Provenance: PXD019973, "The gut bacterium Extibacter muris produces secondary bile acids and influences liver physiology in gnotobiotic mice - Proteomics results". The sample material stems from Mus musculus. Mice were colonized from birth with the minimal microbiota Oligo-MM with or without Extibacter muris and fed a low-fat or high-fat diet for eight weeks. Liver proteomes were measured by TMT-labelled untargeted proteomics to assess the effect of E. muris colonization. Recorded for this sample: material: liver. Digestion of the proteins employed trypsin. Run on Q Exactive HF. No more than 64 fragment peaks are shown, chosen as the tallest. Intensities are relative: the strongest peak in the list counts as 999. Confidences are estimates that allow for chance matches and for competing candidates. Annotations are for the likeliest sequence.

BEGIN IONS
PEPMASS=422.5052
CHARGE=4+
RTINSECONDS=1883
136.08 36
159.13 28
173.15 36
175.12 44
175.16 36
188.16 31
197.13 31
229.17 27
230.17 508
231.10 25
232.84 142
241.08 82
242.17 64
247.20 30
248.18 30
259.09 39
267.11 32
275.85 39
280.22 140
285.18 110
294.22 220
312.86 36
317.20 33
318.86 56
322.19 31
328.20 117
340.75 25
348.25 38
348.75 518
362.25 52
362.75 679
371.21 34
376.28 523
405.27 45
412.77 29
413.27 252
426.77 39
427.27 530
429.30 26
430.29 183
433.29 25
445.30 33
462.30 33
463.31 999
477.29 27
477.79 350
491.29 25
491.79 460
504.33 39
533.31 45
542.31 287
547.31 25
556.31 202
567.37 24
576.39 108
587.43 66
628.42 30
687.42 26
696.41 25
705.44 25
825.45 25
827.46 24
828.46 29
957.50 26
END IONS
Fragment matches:
ion	m/z
tag ion	230.17
int. EE-28	231.10
int. EE-18	241.08
b2^3	242.17
int. EE	259.09
int. HE	267.11
b3^3	285.18
b1^2	294.22
b4^3	328.20
b2^2	362.75
b5^3	371.21
y1	376.28
b3^2	427.27
y2-18	445.30
y2	463.31
b4^2	491.79
b5-18^2	547.31
b5^2	556.31
y3	576.39
b1	587.43
y4-18	687.42
y4	705.44
Candidate sequences:
1) [TMT6plex]-K[TMT6plex]HEEELSK[TMT6plex] (99%)
Modifications: a TMT 6/10/11-plex tag on the N-terminus, a TMT 6/10/11-plex tag on K1 and a TMT 6/10/11-plex tag on K8
Molecular formula: C66[13C]12H130N15[15N]3O22
Calculated monoisotopic mass: 1685.9921 Da
Error: -0.2 ppm
Explained intensity: 62%
Cleavages seen: 7 of 7
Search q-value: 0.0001
Protein match: NADPH-dependent 3-keto-steroid reductase Hsd3b5 (Hsd3b5, Q61694)
Organism: Mus musculus